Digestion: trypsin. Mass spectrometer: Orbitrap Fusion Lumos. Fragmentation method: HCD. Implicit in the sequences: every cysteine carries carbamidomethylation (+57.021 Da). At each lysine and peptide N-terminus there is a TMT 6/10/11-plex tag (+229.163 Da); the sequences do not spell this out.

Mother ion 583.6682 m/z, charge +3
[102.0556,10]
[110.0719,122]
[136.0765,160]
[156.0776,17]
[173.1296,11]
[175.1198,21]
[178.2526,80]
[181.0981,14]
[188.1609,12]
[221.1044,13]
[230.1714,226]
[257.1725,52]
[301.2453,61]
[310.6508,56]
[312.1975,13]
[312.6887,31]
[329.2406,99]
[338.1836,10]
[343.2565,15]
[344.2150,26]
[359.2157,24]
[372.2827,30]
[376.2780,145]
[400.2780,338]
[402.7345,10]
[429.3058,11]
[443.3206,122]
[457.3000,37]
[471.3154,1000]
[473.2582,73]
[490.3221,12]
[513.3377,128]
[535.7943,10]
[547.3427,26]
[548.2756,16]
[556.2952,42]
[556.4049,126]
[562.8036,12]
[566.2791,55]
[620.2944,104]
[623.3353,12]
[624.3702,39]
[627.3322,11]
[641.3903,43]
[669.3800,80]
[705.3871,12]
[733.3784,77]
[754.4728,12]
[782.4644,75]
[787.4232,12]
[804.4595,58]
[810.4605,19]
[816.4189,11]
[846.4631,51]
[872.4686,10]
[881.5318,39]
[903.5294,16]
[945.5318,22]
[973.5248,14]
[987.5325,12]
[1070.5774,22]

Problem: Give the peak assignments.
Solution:
| m/z | ion |
|---|---|
| 102.0556 | imm E |
| 110.0719 | imm H |
| 136.0765 | imm Y |
| 230.1714 | intact tag |
| 257.1725 | y2++ |
| 312.6887 | y3-NH3++ |
| 359.2157 | b1 |
| 376.2780 | y1 |
| 402.7345 | y4++ |
| 473.2582 | b2 |
| 513.3377 | y2 |
| 556.2952 | b3-CH4SO |
| 620.2944 | b3 |
| 624.3702 | y3-NH3 |
| 641.3903 | y3 |
| 669.3800 | b4-CH4SO |
| 705.3871 | a4 |
| 733.3784 | b4 |
| 782.4644 | b5-CH4SO |
| 804.4595 | y4 |
| 846.4631 | b5 |
| 881.5318 | b6-CH4SO |
| 903.5294 | y5 |
| 945.5318 | b6 |

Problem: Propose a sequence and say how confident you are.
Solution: ENM(ox)LLVYQHK (99%)

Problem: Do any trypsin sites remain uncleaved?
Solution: None were missed.

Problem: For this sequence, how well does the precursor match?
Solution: m/z calculated: 583.6638. Resulting error: +7.5 ppm.